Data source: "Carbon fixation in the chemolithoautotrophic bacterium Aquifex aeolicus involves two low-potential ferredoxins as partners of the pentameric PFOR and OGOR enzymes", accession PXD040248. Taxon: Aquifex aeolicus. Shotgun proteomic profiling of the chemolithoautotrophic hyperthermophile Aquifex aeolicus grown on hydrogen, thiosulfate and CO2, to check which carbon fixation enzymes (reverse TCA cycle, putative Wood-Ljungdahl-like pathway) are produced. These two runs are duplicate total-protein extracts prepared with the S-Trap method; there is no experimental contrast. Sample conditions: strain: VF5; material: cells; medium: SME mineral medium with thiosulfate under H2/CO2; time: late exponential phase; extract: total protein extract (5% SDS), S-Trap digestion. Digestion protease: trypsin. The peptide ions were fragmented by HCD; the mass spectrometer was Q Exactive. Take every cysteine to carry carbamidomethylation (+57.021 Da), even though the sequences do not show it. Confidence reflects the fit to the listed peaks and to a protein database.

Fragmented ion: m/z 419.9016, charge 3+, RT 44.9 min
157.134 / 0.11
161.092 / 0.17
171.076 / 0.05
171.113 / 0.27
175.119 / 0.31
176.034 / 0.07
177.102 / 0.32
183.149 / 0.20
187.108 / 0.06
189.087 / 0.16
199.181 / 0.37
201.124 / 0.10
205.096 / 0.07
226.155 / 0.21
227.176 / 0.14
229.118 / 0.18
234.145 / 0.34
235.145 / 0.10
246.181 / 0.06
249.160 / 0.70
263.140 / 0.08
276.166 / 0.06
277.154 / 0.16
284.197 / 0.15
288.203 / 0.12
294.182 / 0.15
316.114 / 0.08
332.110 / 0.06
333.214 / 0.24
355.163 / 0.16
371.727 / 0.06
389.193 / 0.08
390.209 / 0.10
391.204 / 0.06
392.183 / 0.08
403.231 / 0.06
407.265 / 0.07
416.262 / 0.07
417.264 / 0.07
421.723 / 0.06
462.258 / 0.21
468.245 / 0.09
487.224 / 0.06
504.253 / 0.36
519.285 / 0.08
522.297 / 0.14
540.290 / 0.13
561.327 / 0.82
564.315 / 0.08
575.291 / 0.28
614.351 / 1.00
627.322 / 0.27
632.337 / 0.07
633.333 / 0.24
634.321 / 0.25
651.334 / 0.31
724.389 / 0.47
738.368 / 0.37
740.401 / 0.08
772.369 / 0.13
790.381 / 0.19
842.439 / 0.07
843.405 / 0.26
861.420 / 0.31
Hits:
* AVLIAGGTANNTR (firm, 99%)
Formula: C52H92N18O18 | Calculated mass: 1256.6837 Da | Precursor mass error: -0.6 ppm | Share of listed intensity explained: 20% | Bonds covered: 9 of 12 | From protein: Succinyl-CoA ligase beta subunit (sucC1, O67330) | Protein positions: 319-331 | Species: Aquifex aeolicus | Observed mass: 1256.683 Da | Residues the ladder does not order: A1-V2, G6-T8
Explained peaks:
157.134 / 0.11 n/a
161.092 / 0.17 n/a
171.076 / 0.05 n/a
171.113 / 0.27 b2
175.119 / 0.31 y1
176.034 / 0.07 n/a
177.102 / 0.32 n/a
183.149 / 0.20 n/a
187.108 / 0.06 n/a
189.087 / 0.16 n/a
199.181 / 0.37 n/a
201.124 / 0.10 n/a
205.096 / 0.07 n/a
226.155 / 0.21 n/a
227.176 / 0.14 n/a
229.118 / 0.18 n/a
234.145 / 0.34 n/a
235.145 / 0.10 n/a
246.181 / 0.06 n/a
249.160 / 0.70 n/a
263.140 / 0.08 n/a
276.166 / 0.06 y2
277.154 / 0.16 n/a
284.197 / 0.15 b3
288.203 / 0.12 n/a
294.182 / 0.15 n/a
316.114 / 0.08 n/a
332.110 / 0.06 n/a
333.214 / 0.24 n/a
355.163 / 0.16 n/a
371.727 / 0.06 n/a
389.193 / 0.08 n/a
390.209 / 0.10 y3
391.204 / 0.06 n/a
392.183 / 0.08 n/a
403.231 / 0.06 n/a
407.265 / 0.07 n/a
416.262 / 0.07 n/a
417.264 / 0.07 n/a
421.723 / 0.06 n/a
462.258 / 0.21 n/a
468.245 / 0.09 n/a
487.224 / 0.06 y4-NH3
504.253 / 0.36 y4
519.285 / 0.08 n/a
522.297 / 0.14 n/a
540.290 / 0.13 n/a
561.327 / 0.82 n/a
564.315 / 0.08 n/a
575.291 / 0.28 y5
614.351 / 1.00 n/a
627.322 / 0.27 n/a
632.337 / 0.07 n/a
633.333 / 0.24 n/a
634.321 / 0.25 n/a
651.334 / 0.31 n/a
724.389 / 0.47 n/a
738.368 / 0.37 n/a
740.401 / 0.08 n/a
772.369 / 0.13 y8-H2O
790.381 / 0.19 y8
842.439 / 0.07 n/a
843.405 / 0.26 y9-H2O
861.420 / 0.31 y9
Likely co-fragmented peptide: LYVEVSK/2 at m/z 419.24, with 234.145: y2 | 277.154: b2 | 333.214: y3 | 462.258: y4 | 561.327: y5 | 724.389: y6